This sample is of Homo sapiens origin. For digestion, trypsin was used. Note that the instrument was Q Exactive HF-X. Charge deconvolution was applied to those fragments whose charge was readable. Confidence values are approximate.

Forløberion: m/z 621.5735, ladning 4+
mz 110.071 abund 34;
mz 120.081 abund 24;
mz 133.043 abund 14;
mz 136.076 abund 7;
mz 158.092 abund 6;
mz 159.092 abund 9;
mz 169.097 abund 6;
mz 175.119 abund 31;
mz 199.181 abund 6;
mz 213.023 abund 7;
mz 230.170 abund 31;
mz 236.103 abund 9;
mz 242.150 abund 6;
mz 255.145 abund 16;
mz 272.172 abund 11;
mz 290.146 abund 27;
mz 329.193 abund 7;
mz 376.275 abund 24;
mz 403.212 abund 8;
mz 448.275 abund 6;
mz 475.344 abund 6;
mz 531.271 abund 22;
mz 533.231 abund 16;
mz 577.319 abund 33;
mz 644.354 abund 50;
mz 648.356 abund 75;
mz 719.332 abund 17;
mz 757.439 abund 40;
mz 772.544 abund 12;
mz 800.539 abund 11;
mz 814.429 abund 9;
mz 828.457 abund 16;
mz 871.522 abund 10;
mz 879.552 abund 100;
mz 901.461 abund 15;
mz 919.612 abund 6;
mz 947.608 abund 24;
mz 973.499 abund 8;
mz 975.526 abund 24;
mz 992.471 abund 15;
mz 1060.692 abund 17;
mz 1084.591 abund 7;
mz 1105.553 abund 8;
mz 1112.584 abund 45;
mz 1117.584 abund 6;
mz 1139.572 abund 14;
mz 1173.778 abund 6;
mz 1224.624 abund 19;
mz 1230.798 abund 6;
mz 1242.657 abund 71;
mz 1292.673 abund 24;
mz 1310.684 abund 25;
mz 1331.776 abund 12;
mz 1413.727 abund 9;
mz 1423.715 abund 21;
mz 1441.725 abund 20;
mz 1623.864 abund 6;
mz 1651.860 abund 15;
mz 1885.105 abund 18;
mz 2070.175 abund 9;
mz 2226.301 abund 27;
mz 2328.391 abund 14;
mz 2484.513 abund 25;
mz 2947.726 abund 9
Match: (tmt)-GVNWAAFHPTMPLIVSGADDR, 0.99
Modified residues: a TMT 6/10/11-plex tag on the N-terminus | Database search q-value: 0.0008 | Protein's organism: Homo sapiens | Measured neutral mass: 2482.265 Da | Order taken from the database: G1-A6, P9-T10, P12-L13, V15-S16, G17-D19
Explained peaks: y1 175.12, y2 290.15, y5 533.23, y7 719.33, b6 828.46, b7 975.53, b8 1112.58, b10 1310.68, b11 1441.73, b13 1651.86, y1-NH3 158.09, b10-H2O 1292.67, b11-H2O 1423.72, a8 1084.59, a11 1413.73, a13 1623.86, imm(H) 110.07, imm(F) 120.08, imm(W) 159.09, cleaved tag 230.17